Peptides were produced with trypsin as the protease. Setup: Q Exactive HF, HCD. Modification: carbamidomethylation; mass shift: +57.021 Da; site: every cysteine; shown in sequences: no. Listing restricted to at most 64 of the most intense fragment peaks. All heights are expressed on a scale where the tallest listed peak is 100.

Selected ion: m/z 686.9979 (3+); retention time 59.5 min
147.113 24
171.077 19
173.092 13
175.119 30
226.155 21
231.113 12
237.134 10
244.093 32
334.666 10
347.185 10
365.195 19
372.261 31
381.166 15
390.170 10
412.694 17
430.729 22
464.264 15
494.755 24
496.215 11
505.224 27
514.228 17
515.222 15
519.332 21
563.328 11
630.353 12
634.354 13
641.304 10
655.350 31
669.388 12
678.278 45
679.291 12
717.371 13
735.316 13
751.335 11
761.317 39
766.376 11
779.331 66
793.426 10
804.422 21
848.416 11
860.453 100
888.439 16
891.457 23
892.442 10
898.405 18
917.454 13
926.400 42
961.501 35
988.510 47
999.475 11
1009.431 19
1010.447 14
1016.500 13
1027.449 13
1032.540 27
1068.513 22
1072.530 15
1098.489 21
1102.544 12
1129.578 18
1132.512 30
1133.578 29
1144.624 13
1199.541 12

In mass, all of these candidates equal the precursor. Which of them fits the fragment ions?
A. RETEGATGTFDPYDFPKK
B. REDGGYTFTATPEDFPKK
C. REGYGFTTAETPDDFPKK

The answer is B. b and y ions that find a matching peak: 4 for A, 18 for B and 4 for C.

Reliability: 99%
Assignments: 147.11 y1, 372.26 y3, 519.33 y4, 634.35 y5, 860.45 y7, 430.73 y7++, 961.50 y8, 1032.54 y9, 1133.58 y10, 515.22 b5, 678.28 b6, 779.33 b7, 390.17 b7++, 926.40 b8, 1027.45 b9, 514.23 b9++, 1098.49 b10, 1199.54 b11, 761.32 b7-H2O, 381.17 b7-H2O++, 1009.43 b9-H2O, 505.22 b9-H2O++, 751.34 a7, 898.41 a8, 173.09 int(TA), 226.16 int(PK)